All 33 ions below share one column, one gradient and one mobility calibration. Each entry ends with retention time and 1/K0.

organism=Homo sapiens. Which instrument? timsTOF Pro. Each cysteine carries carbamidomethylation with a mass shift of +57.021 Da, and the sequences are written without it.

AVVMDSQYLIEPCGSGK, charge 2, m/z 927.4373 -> 1/K0 1.123, RT 61.3 min
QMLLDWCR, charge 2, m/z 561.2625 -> 1/K0 0.899, RT 61.7 min
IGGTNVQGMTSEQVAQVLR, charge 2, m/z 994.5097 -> 1/K0 1.157, RT 64.1 min
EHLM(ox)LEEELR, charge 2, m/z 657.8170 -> 1/K0 0.971, RT 41.9 min
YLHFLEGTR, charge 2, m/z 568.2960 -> 1/K0 0.929, RT 42.9 min
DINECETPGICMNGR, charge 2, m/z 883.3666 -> 1/K0 1.061, RT 47.4 min
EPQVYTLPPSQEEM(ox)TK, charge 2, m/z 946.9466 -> 1/K0 1.125, RT 45.4 min
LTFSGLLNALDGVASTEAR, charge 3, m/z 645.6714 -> 1/K0 0.921, RT 103.1 min
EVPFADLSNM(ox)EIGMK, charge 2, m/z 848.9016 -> 1/K0 1.087, RT 70.3 min
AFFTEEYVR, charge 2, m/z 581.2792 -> 1/K0 0.926, RT 55.3 min
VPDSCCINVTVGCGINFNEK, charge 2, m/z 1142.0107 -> 1/K0 1.233, RT 66.5 min
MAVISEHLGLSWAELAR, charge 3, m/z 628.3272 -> 1/K0 0.920, RT 79.2 min
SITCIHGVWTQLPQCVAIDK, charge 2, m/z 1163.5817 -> 1/K0 1.279, RT 71.0 min
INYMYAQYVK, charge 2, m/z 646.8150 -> 1/K0 0.969, RT 52.7 min
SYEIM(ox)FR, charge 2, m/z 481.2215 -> 1/K0 0.844, RT 44.3 min
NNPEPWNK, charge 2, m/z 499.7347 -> 1/K0 0.822, RT 25.7 min
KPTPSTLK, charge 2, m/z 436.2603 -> 1/K0 0.787, RT 1.1 min
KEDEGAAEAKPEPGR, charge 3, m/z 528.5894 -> 1/K0 0.849, RT 13.3 min
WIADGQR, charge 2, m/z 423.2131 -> 1/K0 0.785, RT 24.0 min
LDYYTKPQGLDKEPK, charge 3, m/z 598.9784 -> 1/K0 0.862, RT 35.1 min
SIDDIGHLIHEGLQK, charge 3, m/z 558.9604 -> 1/K0 0.831, RT 63.0 min
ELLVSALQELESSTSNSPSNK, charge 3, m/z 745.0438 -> 1/K0 0.982, RT 87.7 min
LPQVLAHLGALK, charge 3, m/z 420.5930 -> 1/K0 0.762, RT 62.5 min
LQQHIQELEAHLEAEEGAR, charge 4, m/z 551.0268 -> 1/K0 0.890, RT 50.7 min
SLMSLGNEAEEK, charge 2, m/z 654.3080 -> 1/K0 0.974, RT 44.0 min
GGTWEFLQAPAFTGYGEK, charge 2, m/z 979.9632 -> 1/K0 1.157, RT 85.4 min
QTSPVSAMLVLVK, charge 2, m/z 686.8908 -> 1/K0 0.986, RT 80.7 min
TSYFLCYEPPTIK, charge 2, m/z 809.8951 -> 1/K0 1.064, RT 70.7 min
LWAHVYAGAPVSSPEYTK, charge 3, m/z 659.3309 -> 1/K0 0.957, RT 52.9 min
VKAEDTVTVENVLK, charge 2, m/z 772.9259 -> 1/K0 1.046, RT 46.9 min
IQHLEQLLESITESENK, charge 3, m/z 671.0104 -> 1/K0 0.904, RT 77.8 min
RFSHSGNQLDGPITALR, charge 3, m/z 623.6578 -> 1/K0 0.857, RT 41.0 min
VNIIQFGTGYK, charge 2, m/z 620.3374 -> 1/K0 0.935, RT 60.1 min